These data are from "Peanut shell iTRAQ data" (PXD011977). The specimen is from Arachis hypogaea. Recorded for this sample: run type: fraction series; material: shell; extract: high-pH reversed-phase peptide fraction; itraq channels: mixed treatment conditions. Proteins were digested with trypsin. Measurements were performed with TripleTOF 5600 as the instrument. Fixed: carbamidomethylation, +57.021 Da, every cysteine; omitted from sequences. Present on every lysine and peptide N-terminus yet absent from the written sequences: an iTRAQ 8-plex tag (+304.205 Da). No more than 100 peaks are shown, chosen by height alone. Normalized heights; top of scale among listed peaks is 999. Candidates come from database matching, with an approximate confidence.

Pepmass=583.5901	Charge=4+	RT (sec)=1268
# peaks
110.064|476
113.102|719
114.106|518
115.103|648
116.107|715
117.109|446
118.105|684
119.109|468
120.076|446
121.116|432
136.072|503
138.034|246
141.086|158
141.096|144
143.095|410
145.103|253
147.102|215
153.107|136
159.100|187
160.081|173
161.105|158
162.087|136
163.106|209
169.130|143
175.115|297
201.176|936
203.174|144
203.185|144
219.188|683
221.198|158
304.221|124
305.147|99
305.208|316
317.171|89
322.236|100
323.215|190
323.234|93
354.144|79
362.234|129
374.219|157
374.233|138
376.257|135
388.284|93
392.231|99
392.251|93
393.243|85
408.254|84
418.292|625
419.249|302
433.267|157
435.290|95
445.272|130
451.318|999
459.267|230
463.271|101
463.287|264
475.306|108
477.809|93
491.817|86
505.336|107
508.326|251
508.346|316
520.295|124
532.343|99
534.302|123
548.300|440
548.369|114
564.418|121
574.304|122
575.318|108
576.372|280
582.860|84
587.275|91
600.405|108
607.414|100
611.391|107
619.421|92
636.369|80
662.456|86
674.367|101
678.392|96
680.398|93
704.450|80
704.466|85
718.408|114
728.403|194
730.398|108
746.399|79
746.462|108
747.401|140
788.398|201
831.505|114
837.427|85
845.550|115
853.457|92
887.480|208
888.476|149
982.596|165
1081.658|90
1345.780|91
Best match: ISIIGGHVTAASESPVGK [99%]
Formula: C89[13C]14H175N27[15N]2O31
Calculated monoisotopic mass: 2330.3419 Da
Order not fixed by the main ion series: A10-S14
Fragment matches:
- y_1, 451.32
- y_2, 508.35
- y_3, 607.41
- y_4, 704.47
- y_9^2, 575.32
- y_14^3, 534.30
- b_1, 418.29
- b_2, 505.34
- b_6, 845.55
- b_7, 982.60
- b_7^2, 491.82
- b_8, 1081.66
- b_3-18, 600.41
- b_8-18^2, 532.34
- reporter, 113.10
- reporter, 114.11
- reporter, 115.10
- reporter, 116.11
- reporter, 117.11
- reporter, 118.11
- reporter, 119.11
- reporter, 121.12